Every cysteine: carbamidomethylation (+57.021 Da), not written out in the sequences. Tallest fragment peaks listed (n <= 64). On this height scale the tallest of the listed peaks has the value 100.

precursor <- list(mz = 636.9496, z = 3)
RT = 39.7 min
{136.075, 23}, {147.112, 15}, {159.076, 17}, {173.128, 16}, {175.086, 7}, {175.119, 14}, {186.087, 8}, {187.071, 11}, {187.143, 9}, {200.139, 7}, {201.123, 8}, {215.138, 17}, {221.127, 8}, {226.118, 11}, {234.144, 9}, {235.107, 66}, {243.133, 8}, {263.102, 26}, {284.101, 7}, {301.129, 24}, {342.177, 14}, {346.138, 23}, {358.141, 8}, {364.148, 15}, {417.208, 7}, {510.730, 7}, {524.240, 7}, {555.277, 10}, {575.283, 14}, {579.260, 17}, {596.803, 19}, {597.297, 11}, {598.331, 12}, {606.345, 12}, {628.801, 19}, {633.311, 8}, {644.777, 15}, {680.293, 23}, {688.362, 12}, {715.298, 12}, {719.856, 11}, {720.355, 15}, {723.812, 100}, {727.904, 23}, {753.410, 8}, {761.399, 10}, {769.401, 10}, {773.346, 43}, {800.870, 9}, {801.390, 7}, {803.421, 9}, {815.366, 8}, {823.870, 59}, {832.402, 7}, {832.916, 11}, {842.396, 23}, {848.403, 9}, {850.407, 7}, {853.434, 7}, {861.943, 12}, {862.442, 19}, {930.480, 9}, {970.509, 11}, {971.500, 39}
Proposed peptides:
1. DFTVSAMHGDMEQRER	99%
Error: +0.8 ppm | Explained intensity: 45% | Bond coverage: 9 of 15
Fragment annotation:
159.076: int. SA
173.128: int. TV-CO
175.119: y1
201.123: int. TV
235.107: a2
263.102: b2
346.138: b3-H2O
364.148: b3
510.730: y8++
579.260: y9++
644.777: y10++
680.293: y11++
715.298: y12-NH3++
723.812: y12++
773.346: y13++
823.870: y14++
848.403: y6

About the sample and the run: Derived from Nasonia vitripennis. The protease here was trypsin. Instrument for these spectra: Q Exactive HF.